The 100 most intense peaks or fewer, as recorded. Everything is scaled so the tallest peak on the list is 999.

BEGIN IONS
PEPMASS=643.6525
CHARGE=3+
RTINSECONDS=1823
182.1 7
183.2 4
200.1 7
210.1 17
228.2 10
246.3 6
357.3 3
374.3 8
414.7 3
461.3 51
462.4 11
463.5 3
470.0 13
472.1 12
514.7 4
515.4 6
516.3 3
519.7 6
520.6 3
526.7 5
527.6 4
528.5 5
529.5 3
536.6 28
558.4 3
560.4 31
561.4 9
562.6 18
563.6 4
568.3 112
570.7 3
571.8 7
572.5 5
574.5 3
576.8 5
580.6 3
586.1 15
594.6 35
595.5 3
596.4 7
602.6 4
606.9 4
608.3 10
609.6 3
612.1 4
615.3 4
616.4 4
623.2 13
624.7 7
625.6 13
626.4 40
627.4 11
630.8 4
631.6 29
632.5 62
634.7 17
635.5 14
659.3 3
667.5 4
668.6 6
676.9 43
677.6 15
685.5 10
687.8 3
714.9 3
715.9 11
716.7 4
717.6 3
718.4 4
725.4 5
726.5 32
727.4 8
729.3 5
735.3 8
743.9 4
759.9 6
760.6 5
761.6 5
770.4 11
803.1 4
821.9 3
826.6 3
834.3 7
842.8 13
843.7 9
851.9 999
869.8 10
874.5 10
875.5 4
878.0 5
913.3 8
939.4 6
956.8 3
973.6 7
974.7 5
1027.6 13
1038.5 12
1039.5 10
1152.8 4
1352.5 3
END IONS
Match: QVPSSGERDVNEAVSQAR 0.90
Precursor mass error: +0.5 ppm
Share of listed intensity explained: 60%
Bond coverage: 4 of 17
Precursor neutral mass: 1927.936 Da
Identified fragments:
851.9,y16^2
568.3,y16^3
461.3,y4
560.4,y5
631.6,y6
462.4,y4 isotope
561.4,y5 isotope

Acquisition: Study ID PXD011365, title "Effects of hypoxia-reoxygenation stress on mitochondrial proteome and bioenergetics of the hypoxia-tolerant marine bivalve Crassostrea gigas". Organism: Magallana gigas. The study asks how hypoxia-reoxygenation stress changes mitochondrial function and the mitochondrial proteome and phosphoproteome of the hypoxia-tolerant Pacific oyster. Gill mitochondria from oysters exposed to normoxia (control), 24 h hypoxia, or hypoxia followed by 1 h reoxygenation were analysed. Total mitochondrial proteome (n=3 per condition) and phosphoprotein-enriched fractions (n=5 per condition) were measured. Sample details: material: gill mitochondria. Digestion was done with trypsin. The technique used to fragment the peptides was CID. Fragment masses are of low resolution, good to about 0.5 m/z.